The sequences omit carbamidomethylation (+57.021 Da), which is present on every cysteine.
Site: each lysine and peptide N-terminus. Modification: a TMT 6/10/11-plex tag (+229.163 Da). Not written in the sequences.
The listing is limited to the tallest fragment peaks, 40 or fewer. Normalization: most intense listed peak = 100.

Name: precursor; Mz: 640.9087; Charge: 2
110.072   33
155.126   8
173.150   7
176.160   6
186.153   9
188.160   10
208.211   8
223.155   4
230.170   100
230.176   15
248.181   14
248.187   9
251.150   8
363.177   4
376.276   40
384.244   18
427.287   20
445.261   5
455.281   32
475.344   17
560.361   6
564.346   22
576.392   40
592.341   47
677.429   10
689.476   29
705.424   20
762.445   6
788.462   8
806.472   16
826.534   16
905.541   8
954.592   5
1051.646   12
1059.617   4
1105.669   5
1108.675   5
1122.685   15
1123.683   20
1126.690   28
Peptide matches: {"PGAHLTVK": "firm, 99%"}
Molecular formula: C53[13C]8H103N13[15N]2O14; Explained intensity: 72%; Bonds covered: 7 of 7; Neutral mass: 1279.803 Da; Order not shown by the fragments: none
Marked peaks:
  110.072 immonium H
  223.155 HL-CO internal
  230.170 cleaved tag
  251.150 HL internal
  376.276 y1
  384.244 b2
  427.287 a3
  455.281 b3
  475.344 y2
  564.346 a4
  576.392 y3
  592.341 b4
  677.429 a5
  689.476 y4
  705.424 b5
  788.462 b6-H2O
  806.472 b6
  826.534 y5
  905.541 b7
  954.592 y7

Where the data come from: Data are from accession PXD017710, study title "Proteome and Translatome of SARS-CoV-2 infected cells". The analysed material came from Homo sapiens. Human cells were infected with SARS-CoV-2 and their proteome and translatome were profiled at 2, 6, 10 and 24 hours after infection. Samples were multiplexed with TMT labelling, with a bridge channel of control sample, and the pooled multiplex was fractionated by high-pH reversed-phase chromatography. Sample conditions: run type: fraction series; material: cells; fraction: 8. The proteins underwent trypsin digestion. MS2 spectra: HCD, acquired on Q Exactive HF.